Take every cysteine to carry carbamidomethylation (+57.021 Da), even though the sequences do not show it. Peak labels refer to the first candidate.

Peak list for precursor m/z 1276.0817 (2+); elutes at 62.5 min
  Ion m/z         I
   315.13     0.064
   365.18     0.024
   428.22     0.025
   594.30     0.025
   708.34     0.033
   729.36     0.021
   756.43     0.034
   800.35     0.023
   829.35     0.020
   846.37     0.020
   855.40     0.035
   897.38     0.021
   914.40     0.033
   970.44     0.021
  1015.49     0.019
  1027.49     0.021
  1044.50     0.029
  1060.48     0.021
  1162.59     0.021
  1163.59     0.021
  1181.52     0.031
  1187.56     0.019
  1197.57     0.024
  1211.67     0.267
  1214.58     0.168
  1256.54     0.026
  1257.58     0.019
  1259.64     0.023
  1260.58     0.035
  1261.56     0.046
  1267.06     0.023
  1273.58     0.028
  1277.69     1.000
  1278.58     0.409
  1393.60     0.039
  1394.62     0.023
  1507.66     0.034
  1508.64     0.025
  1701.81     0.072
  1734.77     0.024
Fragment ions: y3 +M[+15.9949]AK = 365.18 | y5 +TQ = 594.30 | y6 +N = 708.34 | y7 +F = 855.40 | y8 +D = 970.44 | y10 +PN = 1181.52 | y11 +P = 1278.58 | y12 +D = 1393.60 | y13 +N = 1507.66 | y15 +NL = 1734.77 | b3 +ANE = 315.13 | b4 +I = 428.22 | b9 = 1044.50 | b11 +ND = 1273.58 | y11-64 = 1214.58 | y11-18 = 1260.58 | y11-17 = 1261.56 | b7-17 = 800.35 | b8-17 = 914.40 | b9-17 = 1027.49 | b11-17 = 1256.54 | parent-18(2+) = 1267.06
Rank 1: ANEIFNQNLNDPPNDFNTQM[+15.9949]AK
Estimated confidence: 99%
Modified residues: oxidation on M20
Molecular formula: C108H163N31O39S
Error: +1.7 ppm
Explained intensity: 42%
Bonds covered: 12 of 21
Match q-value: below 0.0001
Source protein: Ubiquitin carboxyl-terminal hydrolase (100122689, A0A7M7TC85)
Observed mass: 2550.149 Da

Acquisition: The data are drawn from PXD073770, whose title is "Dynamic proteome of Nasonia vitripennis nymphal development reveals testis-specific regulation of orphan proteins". The sample was prepared from Nasonia vitripennis. Cleavage enzyme: trypsin. Instrument = Q Exactive HF.